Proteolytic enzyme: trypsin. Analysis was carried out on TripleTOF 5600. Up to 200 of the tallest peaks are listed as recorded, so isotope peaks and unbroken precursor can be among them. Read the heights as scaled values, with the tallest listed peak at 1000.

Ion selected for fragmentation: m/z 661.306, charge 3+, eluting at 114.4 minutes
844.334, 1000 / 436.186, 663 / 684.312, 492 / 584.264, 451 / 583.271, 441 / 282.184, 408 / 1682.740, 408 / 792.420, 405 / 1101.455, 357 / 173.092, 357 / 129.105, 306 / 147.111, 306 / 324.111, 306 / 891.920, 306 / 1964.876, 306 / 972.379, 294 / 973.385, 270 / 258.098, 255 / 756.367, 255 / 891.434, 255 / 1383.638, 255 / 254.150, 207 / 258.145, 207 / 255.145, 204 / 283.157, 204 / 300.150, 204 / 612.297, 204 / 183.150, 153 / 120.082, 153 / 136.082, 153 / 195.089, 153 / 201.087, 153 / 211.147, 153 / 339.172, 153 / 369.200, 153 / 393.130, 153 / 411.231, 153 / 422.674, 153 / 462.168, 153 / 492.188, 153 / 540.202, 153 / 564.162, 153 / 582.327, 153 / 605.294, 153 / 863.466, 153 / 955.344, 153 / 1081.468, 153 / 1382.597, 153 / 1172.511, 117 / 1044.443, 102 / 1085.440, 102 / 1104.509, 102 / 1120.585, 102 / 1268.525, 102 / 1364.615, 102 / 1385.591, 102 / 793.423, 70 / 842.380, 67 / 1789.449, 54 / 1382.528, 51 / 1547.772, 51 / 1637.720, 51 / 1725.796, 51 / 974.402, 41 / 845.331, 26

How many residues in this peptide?
17 residues long.

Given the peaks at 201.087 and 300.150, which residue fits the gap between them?
Here the gap is 99.063, a match for valine (V) with its residue mass of 99.068.

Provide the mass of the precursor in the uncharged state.
Neutral mass: 1980.896 Da; formula: (m/z − 1.00728) × 3.

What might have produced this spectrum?
EAVGDKPLAEQC(cam)TFC(cam)EK [99%]

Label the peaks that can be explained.
- 120.08: immonium F
- 147.11: y(1)
- 173.09: a(2)
- 201.09: b(2)
- 258.15: y(2)-H2O
- 282.18: int PLA
- 300.15: b(3)
- 339.17: b(4)-H2O
- 422.67: y(6)^2+
- 436.19: y(3)
- 583.27: b(6)-NH3
- 684.31: y(5)
- 792.42: b(8)-H2O
- 793.42: b(8)-H2O isotope
- 844.33: y(6)
- 845.33: y(6) isotope
- 863.47: b(9)-H2O
- 972.38: y(7)
- 973.39: y(7) isotope
- 1101.46: y(8)
- 1120.59: b(11)-H2O
- 1268.53: y(10)-NH3
- 1364.62: y(11)-H2O
- 1382.60: y(11)
- 1682.74: y(14)

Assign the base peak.
The peak at m/z 844.334 comes from y(6), that is, the last 6 residues (CTFCEK), charge 1+.

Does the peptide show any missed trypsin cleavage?
The peptide contains none.